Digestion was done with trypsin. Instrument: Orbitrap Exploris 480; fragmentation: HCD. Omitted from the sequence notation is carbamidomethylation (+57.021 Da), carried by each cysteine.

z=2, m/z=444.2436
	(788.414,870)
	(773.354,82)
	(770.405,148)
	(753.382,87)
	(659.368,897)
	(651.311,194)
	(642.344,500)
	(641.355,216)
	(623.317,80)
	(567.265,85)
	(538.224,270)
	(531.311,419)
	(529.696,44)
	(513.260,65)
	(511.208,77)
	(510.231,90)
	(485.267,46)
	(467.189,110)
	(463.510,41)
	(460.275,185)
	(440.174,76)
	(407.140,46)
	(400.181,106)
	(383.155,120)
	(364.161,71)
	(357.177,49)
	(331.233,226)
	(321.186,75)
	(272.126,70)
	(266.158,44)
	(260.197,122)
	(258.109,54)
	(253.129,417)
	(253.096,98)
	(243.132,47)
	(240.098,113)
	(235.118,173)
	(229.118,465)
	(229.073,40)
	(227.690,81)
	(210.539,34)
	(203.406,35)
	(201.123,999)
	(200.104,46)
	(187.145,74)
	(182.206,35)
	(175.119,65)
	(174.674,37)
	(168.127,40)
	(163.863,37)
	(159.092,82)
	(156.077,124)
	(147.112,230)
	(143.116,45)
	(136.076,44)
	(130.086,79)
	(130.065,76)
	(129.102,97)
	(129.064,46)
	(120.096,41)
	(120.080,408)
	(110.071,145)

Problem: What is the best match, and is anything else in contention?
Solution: VEQAEALK
Conf.: 0.99
Alternative assignments: none

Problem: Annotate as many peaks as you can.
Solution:
m/z 201.123: a2
m/z 659.368: y6
m/z 788.414: y7
m/z 642.344: y6-NH3
m/z 229.118: b2
m/z 531.311: y5
m/z 147.112: y1
m/z 331.233: y3
m/z 641.355: y6-H2O
m/z 460.275: y4
m/z 770.405: y7-H2O
m/z 260.197: y2
m/z 240.098: int. EQ-H2O
m/z 400.181: int. QAEA
m/z 129.102: y1-H2O
m/z 130.086: y1-NH3
m/z 321.186: y6-H2O++
m/z 272.126: int. AEA
m/z 258.109: int. EQ
m/z 357.177: b3
m/z 200.104: int. QA
m/z 266.158: y5++